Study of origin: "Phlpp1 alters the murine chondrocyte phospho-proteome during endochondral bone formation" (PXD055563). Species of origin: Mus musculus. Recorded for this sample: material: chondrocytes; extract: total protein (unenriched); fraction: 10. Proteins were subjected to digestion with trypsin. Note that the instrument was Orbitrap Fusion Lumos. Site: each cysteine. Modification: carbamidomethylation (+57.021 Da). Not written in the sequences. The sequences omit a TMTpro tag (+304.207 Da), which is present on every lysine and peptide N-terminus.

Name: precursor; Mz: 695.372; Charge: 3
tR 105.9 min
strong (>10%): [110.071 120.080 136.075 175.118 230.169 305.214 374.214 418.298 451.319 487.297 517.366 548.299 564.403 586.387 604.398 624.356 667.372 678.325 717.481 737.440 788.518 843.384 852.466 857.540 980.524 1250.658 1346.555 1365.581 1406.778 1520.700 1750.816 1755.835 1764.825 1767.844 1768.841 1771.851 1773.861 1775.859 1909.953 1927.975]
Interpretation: no confident match